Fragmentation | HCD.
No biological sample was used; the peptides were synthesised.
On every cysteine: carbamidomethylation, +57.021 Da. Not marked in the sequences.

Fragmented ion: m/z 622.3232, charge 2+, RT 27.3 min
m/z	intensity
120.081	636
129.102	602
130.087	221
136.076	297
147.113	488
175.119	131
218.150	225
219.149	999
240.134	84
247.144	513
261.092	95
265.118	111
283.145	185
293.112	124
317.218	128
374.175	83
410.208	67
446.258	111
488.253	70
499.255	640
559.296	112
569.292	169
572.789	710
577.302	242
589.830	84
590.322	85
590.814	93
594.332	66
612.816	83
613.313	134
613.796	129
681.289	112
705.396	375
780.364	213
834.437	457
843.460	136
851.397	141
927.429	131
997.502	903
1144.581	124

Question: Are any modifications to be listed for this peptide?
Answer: No, none to report.

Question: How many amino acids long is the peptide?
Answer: 10 amino acid residues.

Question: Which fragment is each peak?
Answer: imm(F) at 120.081, y1-H2O at 129.102, y1-NH3 at 130.087, imm(Y) at 136.076, y1 at 147.113, y2 at 218.150, a2 at 219.149, b2 at 247.144, ME internal at 261.092, YE-CO internal at 265.118, YE internal at 293.112, y3 at 317.218, b3 at 410.208, y4 at 446.258, KMEV internal at 488.253, y8^2 at 499.255, y5-H2O at 559.296, y9^2 at 572.789, y5 at 577.302, precursor-H2O^2 at 613.313, y6 at 705.396, y7 at 834.437, b7 at 927.429, y8 at 997.502, y9 at 1144.581

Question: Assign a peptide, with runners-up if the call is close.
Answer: VFYEKMEVAK
Confidence in the match: 99%

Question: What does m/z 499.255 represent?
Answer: The peak at m/z 499.255 belongs to y8^2, i.e. the last 8 residues (YEKMEVAK), charge 2+.

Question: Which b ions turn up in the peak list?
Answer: b2, b3 and b7.

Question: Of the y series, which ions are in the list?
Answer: y1, y2, y3, y4, y5, y6, y7, y8 and y9.